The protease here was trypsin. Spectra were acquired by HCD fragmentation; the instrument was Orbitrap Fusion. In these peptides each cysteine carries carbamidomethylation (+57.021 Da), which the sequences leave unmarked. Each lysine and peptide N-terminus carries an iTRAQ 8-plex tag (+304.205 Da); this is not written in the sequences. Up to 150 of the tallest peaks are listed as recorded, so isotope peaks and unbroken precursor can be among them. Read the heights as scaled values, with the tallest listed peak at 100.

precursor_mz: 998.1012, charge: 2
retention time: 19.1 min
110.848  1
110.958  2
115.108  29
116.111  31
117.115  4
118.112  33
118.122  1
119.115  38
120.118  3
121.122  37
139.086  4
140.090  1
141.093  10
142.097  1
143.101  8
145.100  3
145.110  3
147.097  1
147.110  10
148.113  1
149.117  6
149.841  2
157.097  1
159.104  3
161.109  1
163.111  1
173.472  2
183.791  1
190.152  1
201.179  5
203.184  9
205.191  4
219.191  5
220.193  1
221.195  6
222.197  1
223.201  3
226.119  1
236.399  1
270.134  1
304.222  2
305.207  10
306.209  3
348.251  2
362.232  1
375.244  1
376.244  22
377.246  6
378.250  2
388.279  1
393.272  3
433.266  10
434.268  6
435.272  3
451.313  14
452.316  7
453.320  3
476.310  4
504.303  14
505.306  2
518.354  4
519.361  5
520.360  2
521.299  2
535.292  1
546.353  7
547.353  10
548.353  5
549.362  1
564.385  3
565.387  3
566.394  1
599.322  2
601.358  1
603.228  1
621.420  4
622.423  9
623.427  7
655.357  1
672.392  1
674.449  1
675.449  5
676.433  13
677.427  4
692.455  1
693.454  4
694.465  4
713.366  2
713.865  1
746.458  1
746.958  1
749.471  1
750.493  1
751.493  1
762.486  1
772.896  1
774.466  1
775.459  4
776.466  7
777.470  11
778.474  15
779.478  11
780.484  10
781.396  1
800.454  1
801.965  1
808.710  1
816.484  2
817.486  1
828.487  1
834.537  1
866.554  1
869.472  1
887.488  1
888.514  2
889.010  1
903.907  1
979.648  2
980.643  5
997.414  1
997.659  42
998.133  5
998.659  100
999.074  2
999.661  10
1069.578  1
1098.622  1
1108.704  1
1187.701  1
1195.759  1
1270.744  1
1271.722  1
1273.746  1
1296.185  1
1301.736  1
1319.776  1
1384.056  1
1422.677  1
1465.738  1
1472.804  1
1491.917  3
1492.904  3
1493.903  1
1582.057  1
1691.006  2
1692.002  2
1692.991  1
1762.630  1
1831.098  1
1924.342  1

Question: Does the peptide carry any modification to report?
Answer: None.

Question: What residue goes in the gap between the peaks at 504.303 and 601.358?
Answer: With a residue mass of 97.053, proline (P) matches the gap of 97.055.

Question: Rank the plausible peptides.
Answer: AQPAQSKPQK
Match confidence: 99%
Other possibilities: n/a

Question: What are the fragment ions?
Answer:
- reporter ion, 115.108
- reporter ion, 116.111
- reporter ion, 117.115
- reporter ion, 118.112
- reporter ion, 118.122
- reporter ion, 119.115
- reporter ion, 120.118
- reporter ion, 121.122
- a1, 348.251
- b1, 376.244
- b1 isotope, 377.246
- b1 2nd isotope, 378.250
- y1, 451.313
- y1 isotope, 452.316
- y1 2nd isotope, 453.320
- a2, 476.310
- b2, 504.303
- b2 isotope, 505.306
- b3, 601.358
- b4-NH3, 655.357
- b4, 672.392
- y3, 676.433
- y8++, 746.458
- y8++ isotope, 746.958
- b5, 800.454
- y9-NH3++, 801.965
- int. PAQSK, 816.484
- int. PAQSK isotope, 817.486
- b6-H2O, 869.472
- b6, 887.488
- y4, 1108.704
- y5, 1195.759
- b7, 1319.776
- y8, 1491.917

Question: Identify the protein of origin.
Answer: PDZ and LIM domain protein 7 (PDLIM7, A0A4X1SDF2), residues 141 to 150.

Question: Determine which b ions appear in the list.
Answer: b1, b2, b3, b4, b5, b6 and b7.

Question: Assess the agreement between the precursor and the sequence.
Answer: The calculated m/z equals 998.1093; accordingly, the error equals -8.1 ppm.

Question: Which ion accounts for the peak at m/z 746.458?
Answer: mz=746.458; ion=y8++; description=the last 8 residues (PAQSKPQK), charge 2+